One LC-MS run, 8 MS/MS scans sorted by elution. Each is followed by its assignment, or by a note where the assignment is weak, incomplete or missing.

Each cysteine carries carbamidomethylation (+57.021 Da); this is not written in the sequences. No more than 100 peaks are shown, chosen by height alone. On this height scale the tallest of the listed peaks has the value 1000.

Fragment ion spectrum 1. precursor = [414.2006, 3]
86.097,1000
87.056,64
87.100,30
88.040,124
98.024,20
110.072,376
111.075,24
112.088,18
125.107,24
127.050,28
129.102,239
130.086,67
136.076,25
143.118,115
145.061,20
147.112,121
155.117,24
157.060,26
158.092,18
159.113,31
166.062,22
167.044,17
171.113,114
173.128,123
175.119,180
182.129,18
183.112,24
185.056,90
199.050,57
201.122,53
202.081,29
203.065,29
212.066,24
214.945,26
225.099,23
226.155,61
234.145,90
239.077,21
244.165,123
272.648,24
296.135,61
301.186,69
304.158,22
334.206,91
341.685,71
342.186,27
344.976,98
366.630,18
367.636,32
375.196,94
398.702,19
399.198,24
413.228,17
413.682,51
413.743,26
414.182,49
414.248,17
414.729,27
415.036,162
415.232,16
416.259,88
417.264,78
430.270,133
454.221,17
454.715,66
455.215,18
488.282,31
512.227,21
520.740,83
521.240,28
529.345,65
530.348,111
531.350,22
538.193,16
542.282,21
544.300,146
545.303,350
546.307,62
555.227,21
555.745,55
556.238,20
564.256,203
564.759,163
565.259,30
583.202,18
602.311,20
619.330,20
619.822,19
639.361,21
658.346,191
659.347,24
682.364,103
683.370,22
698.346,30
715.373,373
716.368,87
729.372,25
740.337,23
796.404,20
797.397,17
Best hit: LSN[Deamidated]ENHGIAQ[Deamidated]R
Match probability: 0.50
Runners-up: LSNEN[Deamidated]HGIAQ[Deamidated]R - 0.50
Same sequence; the site is what is uncertain.
Peak assignments under the best match: 86.097 -> L/I immonium; 110.072 -> H immonium; 545.303 -> y5; 564.256 -> y10^2; 175.119 -> y1; 564.759 -> y10^2 13C; 173.128 -> a2; 143.118 -> int(GI-28); 171.113 -> int(GI); 682.364 -> y6; 375.196 -> y3; 185.056 -> int(SN[Deamidated]-18); 520.740 -> y9^2; 341.685 -> y6^2; 454.715 -> y8-17^2; 87.056 -> N immonium; 546.307 -> y5 13C; 555.745 -> y10-17^2; 201.122 -> b2; 488.282 -> y4; 565.259 -> y10^2 13C2; 87.100 -> L/I immonium 13C; 203.065 -> int(SN[Deamidated]); 521.240 -> y9^2 13C; 342.186 -> y6^2 13C; 111.075 -> H immonium 13C; 183.112 -> b2-18; 683.370 -> y6 13C; 304.158 -> y2; 512.227 -> y9-17^2; 796.404 -> y7; 398.702 -> y7^2; 112.088 -> R-17 immonium; 158.092 -> y1-17; 455.215 -> y8-17^2 13C; 454.221 -> y8-18^2

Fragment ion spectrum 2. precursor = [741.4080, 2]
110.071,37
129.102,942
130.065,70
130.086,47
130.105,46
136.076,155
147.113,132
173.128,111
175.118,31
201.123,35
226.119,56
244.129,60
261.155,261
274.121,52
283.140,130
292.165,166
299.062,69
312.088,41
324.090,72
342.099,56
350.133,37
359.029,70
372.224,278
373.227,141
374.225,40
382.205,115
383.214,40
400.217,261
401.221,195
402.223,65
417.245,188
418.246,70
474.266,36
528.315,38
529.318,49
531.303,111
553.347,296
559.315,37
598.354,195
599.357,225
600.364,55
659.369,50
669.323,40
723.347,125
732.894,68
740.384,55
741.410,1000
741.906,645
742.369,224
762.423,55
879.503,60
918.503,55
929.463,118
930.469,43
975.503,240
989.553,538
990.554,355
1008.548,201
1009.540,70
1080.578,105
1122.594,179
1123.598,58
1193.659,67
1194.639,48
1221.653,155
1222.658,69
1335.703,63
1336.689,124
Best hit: RPSLVPASAENVNK
Match probability: 0.90
Peak assignments: 741.410 -> precursor^2; 129.102 -> y1-18; 741.906 -> precursor^2 13C; 553.347 -> b5; 261.155 -> y2; 1008.548 -> b10; 1122.594 -> b11; 1221.653 -> b12; 147.113 -> y1; 929.463 -> y9; 1222.658 -> b12 13C; 732.894 -> precursor-17^2; 1193.659 -> a12; 1335.703 -> b13; 244.129 -> y2-17; 879.503 -> b9; 1123.598 -> b11 13C; 130.086 -> y1-17; 130.105 -> y1-18 13C; 930.469 -> y9 13C; 474.266 -> y4

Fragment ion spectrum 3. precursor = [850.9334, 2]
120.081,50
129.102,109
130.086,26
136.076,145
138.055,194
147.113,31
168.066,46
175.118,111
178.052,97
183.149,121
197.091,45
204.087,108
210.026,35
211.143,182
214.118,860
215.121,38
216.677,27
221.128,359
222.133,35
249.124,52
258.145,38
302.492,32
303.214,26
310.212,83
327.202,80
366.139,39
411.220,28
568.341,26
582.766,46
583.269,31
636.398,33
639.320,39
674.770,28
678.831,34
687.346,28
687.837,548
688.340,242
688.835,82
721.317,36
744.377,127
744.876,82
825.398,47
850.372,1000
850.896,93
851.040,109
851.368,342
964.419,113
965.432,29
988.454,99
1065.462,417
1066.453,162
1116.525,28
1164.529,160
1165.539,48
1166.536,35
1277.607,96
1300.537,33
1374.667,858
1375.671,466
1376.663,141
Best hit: VNIPLVTNEECQ[Deamidated]KR
Match probability: 0.95
Peak assignments: 214.118 -> b2; 1374.667 -> y11; 687.837 -> y11^2; 1375.671 -> y11 13C; 1065.462 -> y8; 688.340 -> y11^2 13C; 211.143 -> int(IP); 1164.529 -> y9; 1376.663 -> y11 13C2; 744.377 -> y12^2; 183.149 -> int(IP-28); 964.419 -> y7; 175.118 -> y1; 1277.607 -> y10; 310.212 -> int(PLV); 744.876 -> y12^2 13C; 327.202 -> b3; 1165.539 -> y9 13C; 582.766 -> y9^2; 197.091 -> b2-17; 215.121 -> b2 13C; 258.145 -> int(Q[Deamidated]K); 1166.536 -> y9 13C2; 678.831 -> y11-18^2; 583.269 -> y9^2 13C; 303.214 -> y2

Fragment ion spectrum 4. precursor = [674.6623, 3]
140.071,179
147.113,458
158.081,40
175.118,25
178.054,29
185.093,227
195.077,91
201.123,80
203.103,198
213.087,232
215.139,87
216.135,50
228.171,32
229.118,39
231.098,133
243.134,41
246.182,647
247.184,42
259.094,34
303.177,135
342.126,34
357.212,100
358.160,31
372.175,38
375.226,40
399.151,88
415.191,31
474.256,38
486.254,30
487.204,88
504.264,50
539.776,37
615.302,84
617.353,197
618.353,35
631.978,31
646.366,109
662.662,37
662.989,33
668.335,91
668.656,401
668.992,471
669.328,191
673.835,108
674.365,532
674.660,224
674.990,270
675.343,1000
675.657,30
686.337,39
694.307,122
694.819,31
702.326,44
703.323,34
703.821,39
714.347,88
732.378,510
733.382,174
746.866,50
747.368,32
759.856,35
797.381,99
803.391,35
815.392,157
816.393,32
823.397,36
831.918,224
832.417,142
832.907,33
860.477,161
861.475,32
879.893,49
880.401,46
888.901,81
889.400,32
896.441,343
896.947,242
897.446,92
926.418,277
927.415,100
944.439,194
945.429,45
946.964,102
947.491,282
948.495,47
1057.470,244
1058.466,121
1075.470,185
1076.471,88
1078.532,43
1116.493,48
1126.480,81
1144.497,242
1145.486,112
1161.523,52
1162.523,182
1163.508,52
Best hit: ETEGLRQ[Deamidated]EMSKDLEEVK
Match probability: 0.90
Peak assignments: 246.182 -> y2; 732.378 -> y6; 668.992 -> precursor-18^3 13C; 147.113 -> y1; 668.656 -> precursor-18^3; 896.441 -> y15^2; 947.491 -> y8; 926.418 -> b8-18; 674.990 -> precursor^3 13C; 1057.470 -> b9-18; 896.947 -> y15^2 13C; 1144.497 -> b10-18; 213.087 -> b2-18; 674.660 -> precursor^3; 831.918 -> y14^2; 203.103 -> a2; 617.353 -> y5; 944.439 -> b8; 669.328 -> precursor-18^3 13C2; 1075.470 -> b9; 1162.523 -> b10; 733.382 -> y6 13C; 860.477 -> y7; 815.392 -> b7; 832.417 -> y14^2 13C; 231.098 -> b2; 694.307 -> b12-18^2; 1058.466 -> b9-18 13C; 1145.486 -> b10-17; 946.964 -> y16^2; 927.415 -> b8-18 13C; 357.212 -> y3-18; 797.381 -> b7-18; 897.446 -> y15^2 13C2; 668.335 -> b6-18; 1076.471 -> b9 13C; 487.204 -> int(DLEE); 399.151 -> b4-18; 215.139 -> int(LE-28); 888.901 -> b15^2; 201.123 -> int(DL-28); 504.264 -> y4; 216.135 -> int(SK); 746.866 -> y12^2; 879.893 -> b15-18^2; 948.495 -> y8 13C; 880.401 -> b15-18^2 13C; 1078.532 -> y9; 247.184 -> y2 13C; 243.134 -> int(LE); 375.226 -> y3; 686.337 -> b6; 229.118 -> int(DL); 474.256 -> y8^2; 372.175 -> int(LEE); 539.776 -> y9^2; 823.397 -> y14-17^2; 759.856 -> b13^2; 618.353 -> y5 13C; 259.094 -> int(Q[Deamidated]E); 342.126 -> b3-18; 889.400 -> b15^2 13C; 228.171 -> y2-18; 747.368 -> y12^2 13C; 861.475 -> y7 13C; 816.393 -> b7 13C; 415.191 -> int(RQ[Deamidated]E); 358.160 -> int(DLE); 486.254 -> y4-18

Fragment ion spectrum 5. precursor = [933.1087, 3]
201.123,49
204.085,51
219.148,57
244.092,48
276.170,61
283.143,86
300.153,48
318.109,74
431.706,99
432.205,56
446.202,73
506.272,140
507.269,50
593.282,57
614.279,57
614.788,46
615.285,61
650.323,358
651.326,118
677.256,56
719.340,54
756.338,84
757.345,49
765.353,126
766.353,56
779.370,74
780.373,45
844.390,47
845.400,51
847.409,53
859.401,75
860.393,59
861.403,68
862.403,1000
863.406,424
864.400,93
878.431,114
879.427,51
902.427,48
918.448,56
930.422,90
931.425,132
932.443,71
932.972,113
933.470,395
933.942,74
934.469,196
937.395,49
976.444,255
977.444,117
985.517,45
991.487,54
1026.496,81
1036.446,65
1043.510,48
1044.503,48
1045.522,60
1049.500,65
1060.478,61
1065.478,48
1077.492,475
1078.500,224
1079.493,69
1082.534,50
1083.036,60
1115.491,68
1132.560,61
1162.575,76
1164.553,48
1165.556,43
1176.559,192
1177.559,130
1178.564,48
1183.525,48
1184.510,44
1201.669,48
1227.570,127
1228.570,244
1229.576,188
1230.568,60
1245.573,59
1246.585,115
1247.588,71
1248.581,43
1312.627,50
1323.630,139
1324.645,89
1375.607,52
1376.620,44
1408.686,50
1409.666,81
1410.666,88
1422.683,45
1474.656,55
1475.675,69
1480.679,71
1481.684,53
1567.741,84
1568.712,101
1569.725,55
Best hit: YFKPGM[Dioxidation]PFDLM[Oxidation]VFVTNPDGSPAYR
Match probability: 0.85
Runners-up: anything else - 0.15
Peak assignments: 862.403 -> y8; 1077.492 -> y10; 863.406 -> y8 13C; 650.323 -> y6; 976.444 -> y9; 1228.570 -> b10; 1078.500 -> y10 13C; 1176.559 -> y11; 1229.576 -> b10 13C; 506.272 -> y4; 1323.630 -> y12; 1177.559 -> y11 13C; 765.353 -> y7; 651.326 -> y6 13C; 977.444 -> y9 13C; 431.706 -> y8^2; 1324.645 -> y12 13C; 1410.666 -> b12-64; 283.143 -> a2; 756.338 -> b6; 318.109 -> int(PGM[Dioxidation]); 446.202 -> int(KPGM[Dioxidation]); 1115.491 -> b9; 276.170 -> int(FK); 1060.478 -> y10-17; 766.353 -> y7 13C; 677.256 -> int(PGM[Dioxidation]PFD); 432.205 -> y8^2 13C; 1474.656 -> b12; 719.340 -> int(PFDLM[Oxidation]V); 1375.607 -> b11; 845.400 -> y8-18 13C; 757.345 -> b6 13C; 201.123 -> int(VT); 1065.478 -> b18-18^2; 902.427 -> b15-18^2; 1178.564 -> y11 13C2; 844.390 -> y8-18; 1422.683 -> y13; 1376.620 -> b11 13C

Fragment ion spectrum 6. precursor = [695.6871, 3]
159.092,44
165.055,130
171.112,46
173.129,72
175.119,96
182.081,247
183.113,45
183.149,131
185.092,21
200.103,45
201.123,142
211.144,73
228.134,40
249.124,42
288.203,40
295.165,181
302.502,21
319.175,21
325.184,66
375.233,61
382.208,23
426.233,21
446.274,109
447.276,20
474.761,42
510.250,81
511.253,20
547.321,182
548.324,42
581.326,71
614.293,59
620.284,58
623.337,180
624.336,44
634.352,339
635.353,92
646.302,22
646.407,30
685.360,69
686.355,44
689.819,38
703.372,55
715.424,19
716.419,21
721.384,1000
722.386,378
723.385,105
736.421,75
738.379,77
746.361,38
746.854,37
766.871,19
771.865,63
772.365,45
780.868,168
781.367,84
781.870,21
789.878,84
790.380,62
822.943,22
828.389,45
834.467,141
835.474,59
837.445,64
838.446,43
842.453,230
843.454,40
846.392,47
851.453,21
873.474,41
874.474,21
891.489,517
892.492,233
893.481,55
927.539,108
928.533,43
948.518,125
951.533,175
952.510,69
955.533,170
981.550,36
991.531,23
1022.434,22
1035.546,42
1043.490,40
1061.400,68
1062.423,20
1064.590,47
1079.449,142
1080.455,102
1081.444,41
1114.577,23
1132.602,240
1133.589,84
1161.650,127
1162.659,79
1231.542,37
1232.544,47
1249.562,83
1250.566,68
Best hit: EFSHLGKEDFTSLSLVLY
Match probability: 0.90
Peak assignments: 182.081 -> y1; 295.165 -> y2; 780.868 -> b14-18^2; 781.367 -> b14-18^2 13C; 789.878 -> b14^2; 790.380 -> b14^2 13C; 614.293 -> b5; 249.124 -> a2; 1043.490 -> b9; 746.361 -> b13^2; 689.819 -> b12^2; 646.302 -> b11^2; 781.870 -> b14-18^2 13C2

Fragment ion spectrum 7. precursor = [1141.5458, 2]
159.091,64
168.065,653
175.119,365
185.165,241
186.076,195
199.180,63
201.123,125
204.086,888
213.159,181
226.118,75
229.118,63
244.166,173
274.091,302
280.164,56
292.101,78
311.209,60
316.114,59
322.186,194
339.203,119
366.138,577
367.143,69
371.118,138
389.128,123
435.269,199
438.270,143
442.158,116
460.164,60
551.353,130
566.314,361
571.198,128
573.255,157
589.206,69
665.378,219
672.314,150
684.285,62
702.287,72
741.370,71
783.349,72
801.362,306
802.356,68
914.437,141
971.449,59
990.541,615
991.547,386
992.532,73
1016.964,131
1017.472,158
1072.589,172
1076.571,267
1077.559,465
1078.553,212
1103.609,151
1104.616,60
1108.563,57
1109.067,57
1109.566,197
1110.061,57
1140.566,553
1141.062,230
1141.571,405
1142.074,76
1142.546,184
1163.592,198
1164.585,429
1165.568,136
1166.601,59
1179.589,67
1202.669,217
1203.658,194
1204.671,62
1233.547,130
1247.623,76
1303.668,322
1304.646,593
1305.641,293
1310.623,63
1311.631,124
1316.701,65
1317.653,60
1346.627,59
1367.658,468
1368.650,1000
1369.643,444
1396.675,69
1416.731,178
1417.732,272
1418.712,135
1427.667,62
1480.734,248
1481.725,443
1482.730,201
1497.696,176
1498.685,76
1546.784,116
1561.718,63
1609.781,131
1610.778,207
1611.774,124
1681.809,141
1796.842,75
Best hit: IVEGSDAEIGM[Oxidation]SPWQ[Deamidated]VMLFR
Match probability: 0.95
Peak assignments: 1368.650 -> y11; 1304.646 -> y11-64; 1077.559 -> y8; 1369.643 -> y11 13C; 1481.725 -> y12; 1164.585 -> y9; 175.119 -> y1; 566.314 -> y4; 801.362 -> b8; 1305.641 -> y11-64 13C; 1417.732 -> y12-64; 185.165 -> a2; 665.378 -> y5; 1078.553 -> y8 13C; 1610.778 -> y13; 1482.730 -> y12 13C; 435.269 -> y3; 322.186 -> y2; 213.159 -> b2; 672.314 -> b7; 914.437 -> b9; 1681.809 -> y14; 1611.774 -> y13 13C; 1311.631 -> y10; 389.128 -> int(EGSD); 1247.623 -> y10-64; 1796.842 -> y15; 783.349 -> b8-18; 741.370 -> y12^2; 159.091 -> W immonium; 316.114 -> int(DAE); 971.449 -> b10

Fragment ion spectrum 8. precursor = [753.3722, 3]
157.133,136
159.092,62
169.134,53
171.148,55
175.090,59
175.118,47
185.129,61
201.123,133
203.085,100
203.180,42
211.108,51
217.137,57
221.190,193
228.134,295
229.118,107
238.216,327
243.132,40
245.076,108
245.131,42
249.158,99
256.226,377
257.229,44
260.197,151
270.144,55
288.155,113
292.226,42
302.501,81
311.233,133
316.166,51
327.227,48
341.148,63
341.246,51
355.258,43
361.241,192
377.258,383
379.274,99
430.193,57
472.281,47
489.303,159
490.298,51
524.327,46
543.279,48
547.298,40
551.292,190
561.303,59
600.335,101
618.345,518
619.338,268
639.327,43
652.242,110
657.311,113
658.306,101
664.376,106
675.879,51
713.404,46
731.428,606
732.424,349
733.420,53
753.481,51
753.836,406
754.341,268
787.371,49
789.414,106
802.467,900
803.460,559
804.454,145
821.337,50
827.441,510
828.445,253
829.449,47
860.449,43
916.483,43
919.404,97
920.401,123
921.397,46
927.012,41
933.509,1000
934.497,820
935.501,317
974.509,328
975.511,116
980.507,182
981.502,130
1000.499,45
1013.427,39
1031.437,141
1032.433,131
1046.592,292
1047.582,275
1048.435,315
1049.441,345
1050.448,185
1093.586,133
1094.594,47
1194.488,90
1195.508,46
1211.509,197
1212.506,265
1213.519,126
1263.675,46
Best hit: VQLSN[Deamidated]DFDEYIMAIEQTIK
Match probability: 0.85
Runners-up: VQ[Deamidated]LSNDFDEYIMAIEQTIK - 0.10
Same sequence; the site is what is uncertain.
Peak assignments under the best match: 933.509 -> y8; 802.467 -> y7; 731.428 -> y6; 618.345 -> y5; 732.424 -> y6 13C; 1049.441 -> b9; 228.134 -> b2; 1046.592 -> y9; 1212.506 -> b10; 361.241 -> y3; 1050.448 -> b9 13C; 489.303 -> y4; 260.197 -> y2; 1031.437 -> b9-18; 1032.433 -> b9-18 13C; 1213.519 -> b10 13C; 920.401 -> b8; 600.335 -> y5-18; 658.306 -> b6; 1194.488 -> b10-18; 211.108 -> b2-17; 543.279 -> b5; 472.281 -> y4-17; 921.397 -> b8 13C; 916.483 -> y8-17

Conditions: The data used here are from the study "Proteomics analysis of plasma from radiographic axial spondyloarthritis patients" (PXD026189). The sample analysed here came from Homo sapiens. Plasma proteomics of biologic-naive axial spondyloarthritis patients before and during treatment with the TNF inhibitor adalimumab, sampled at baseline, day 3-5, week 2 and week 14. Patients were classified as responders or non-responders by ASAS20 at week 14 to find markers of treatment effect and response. Experimental condition: material: depleted plasma; treatment: adalimumab; clinical group: axial spondyloarthritis, non-responder. Proteins were digested with trypsin. Measurements were performed with Q Exactive HF as the instrument.